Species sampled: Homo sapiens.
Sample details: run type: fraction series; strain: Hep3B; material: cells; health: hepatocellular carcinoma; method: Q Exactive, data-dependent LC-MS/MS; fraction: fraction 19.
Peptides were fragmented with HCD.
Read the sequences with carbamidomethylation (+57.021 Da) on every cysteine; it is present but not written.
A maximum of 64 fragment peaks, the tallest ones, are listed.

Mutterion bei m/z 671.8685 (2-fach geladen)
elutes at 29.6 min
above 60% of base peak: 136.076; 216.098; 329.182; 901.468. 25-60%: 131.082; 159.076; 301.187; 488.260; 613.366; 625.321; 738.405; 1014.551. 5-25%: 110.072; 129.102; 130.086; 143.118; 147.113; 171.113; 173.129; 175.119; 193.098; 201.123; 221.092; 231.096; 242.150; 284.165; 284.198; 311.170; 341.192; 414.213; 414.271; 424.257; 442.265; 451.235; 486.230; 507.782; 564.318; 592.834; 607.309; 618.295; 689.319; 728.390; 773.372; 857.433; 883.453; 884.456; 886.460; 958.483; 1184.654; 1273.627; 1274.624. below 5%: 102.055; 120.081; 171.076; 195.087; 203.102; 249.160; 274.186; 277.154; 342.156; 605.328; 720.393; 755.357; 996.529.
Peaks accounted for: 147.113 y1 | 341.192 y3 | 488.260 y4 | 625.321 y5 | 738.405 y6 | 901.468 y7 | 451.235 y7^2 | 1014.551 y8 | 507.782 y8^2 | 564.318 y9^2 | 1184.654 y10 | 592.834 y10^2 | 159.076 b2 | 216.098 b3 | 329.182 b4 | 442.265 b5 | 605.328 b6 | 129.102 y1-H2O | 130.086 y1-NH3 | 311.170 b4-H2O | 424.257 b5-H2O | 131.082 a2 | 301.187 a4 | 414.271 a5 | 143.118 int. GL-CO | 171.113 int. GL | 195.087 int. GH | 242.150 int. AGL | 249.160 int. IY-CO | 277.154 int. IY | 284.198 int. GLI | 342.156 int. HFG | 414.213 int. YLH | 110.072 imm H | 120.081 imm F | 136.076 imm Y
Best candidate: SAGLIYLHFGHK (very strong)
Formula: C64H95N17O15 | Theoretical neutral mass: 1341.7194 Da | Precursor error: +2.3 ppm | Share of listed intensity explained: 79% | Bond coverage: 9 of 11 | Protein match: MYG1 exonuclease (MYG1, Q9HB07)